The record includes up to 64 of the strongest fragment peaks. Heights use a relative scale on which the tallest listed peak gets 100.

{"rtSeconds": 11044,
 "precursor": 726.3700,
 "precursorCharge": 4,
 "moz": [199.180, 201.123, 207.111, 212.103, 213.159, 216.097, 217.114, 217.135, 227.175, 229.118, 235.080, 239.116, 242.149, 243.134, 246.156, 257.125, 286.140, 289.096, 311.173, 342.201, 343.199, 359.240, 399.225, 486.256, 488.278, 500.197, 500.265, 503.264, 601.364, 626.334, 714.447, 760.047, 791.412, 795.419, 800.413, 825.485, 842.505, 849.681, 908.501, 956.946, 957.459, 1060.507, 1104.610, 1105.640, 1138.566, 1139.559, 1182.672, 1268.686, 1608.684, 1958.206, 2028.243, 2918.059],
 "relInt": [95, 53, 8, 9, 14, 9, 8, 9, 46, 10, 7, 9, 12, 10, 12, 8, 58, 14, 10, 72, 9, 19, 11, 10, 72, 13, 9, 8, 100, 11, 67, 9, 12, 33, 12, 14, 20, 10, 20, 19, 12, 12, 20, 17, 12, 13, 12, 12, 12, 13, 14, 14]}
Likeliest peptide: IVEFHHNHIGQTPAESDFQLLEIAR at M+1 - 90%
Elemental formula: C130H197N37O39 | Calculated monoisotopic mass: 2900.4569 Da | Intensity explained: 66% | Organism: Homo sapiens | Neutral mass: 2901.451 Da (M+1 peak) | Order not fixed by the main ion series: I1-V2, F4-H5, H6-Q11, T12-A14, E15-S16, A24-R25
Fragment matches:
199.180  internal LL-CO
201.123  internal VE-CO
213.159  b2
227.175  internal LL
229.118  internal VE
242.149  internal QL
243.134  internal LE
246.156  y2
342.201  b3
359.240  y3
488.278  y4
500.197  internal PAESD
601.364  y5
626.334  b5
714.447  y6
791.412  b14^2
795.419  y14^2
825.485  y7-NH3
842.505  y7
956.946  b17^2
1104.610  y9
1138.566  y20^2

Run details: Sample source (organism): Homo sapiens. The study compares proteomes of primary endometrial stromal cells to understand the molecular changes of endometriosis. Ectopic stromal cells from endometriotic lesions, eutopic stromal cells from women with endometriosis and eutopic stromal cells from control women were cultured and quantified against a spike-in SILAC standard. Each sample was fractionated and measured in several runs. Sample conditions: method: SILAC spike-in standard, Q Exactive LC-MS/MS. Protease used: trypsin. Fragment ions were generated by HCD.